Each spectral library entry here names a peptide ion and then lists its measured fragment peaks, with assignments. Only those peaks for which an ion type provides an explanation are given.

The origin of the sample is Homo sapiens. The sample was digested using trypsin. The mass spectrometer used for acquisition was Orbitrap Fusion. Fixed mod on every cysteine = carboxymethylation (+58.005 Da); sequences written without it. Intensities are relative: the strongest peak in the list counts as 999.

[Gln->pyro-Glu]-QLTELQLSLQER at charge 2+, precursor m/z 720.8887
* 175.118	311 "y1"
* 197.130	160 "a2"
* 308.161	311 "b3-H2O"
* 326.173	321 "b3"
* 432.218	196 "y3"
* 437.205	567 "b4-H2O"
* 455.215	566 "b4"
* 545.311	188 "y4"
* 568.298	195 "b5"
* 632.339	873 "y5"
* 745.424	999 "y6"
* 856.455	197 "y7-NH3"
* 873.483	933 "y7"
* 986.567	360 "y8"
Estimated confidence: secure, 99%

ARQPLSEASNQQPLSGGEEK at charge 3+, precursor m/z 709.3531
* 129.102	888 "y1-H2O"
* 298.177	85 "int. PLS"
* 356.206	112 "b3"
* 408.710	106 "y8^2+"
* 519.245	130 "y5"
* 566.344	160 "b5"
* 591.802	152 "b11^2+"
* 606.276	249 "y6"
* 782.417	240 "b7"
* 798.404	449 "y8-H2O"
* 816.413	999 "y8"
* 853.451	232 "b8"
* 927.453	126 "y9-NH3"
* 940.487	112 "b9"
* 1054.524	87 "b10"
* 1055.526	113 "b10 M+1"
Estimated confidence: secure, 99%